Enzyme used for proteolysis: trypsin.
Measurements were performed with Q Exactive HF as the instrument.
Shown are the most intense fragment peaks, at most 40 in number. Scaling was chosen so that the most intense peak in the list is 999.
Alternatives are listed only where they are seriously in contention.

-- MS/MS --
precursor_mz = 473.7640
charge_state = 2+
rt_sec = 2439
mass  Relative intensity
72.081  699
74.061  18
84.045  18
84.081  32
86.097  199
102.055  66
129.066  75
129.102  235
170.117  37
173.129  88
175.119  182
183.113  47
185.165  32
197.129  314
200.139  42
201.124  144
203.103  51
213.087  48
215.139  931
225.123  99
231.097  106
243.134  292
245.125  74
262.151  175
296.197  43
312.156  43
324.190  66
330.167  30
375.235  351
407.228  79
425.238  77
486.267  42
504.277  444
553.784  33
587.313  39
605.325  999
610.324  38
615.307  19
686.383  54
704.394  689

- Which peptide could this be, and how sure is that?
  EIVTEISR (0.99)

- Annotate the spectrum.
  {"y1": 175.119, "y2": 262.151, "y3": 375.235, "y4": 504.277, "y5": 605.325, "y6": 704.394, "b2": 243.134, "y2-NH3": 245.125, "y4-H2O": 486.267, "y5-H2O": 587.313, "y6-H2O": 686.383, "b2-H2O": 225.123, "b3-H2O": 324.190, "b4-H2O": 425.238, "a1": 102.055, "a2": 215.139, "internal VT-CO": 173.129, "internal VT-H2O": 183.113, "internal VT": 201.124, "internal TE-CO": 203.103, "internal TE-H2O": 213.087, "internal TE": 231.097, "internal VTE-H2O": 312.156, "internal VTE": 330.167, "immonium V": 72.081, "immonium T": 74.061, "immonium E-H2O": 84.045, "immonium L/I": 86.097}

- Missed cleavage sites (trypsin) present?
  None were missed.

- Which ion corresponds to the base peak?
  m/z 605.325 is assigned as y5, that is, the last 5 residues (TEISR), charge 1+.

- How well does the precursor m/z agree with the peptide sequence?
  Referenced to the computed m/z of 473.7638, the error is +0.4 ppm.

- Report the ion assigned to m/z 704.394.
  What appears at m/z 704.394 is y6, namely the last 6 residues (VTEISR), charge 1+.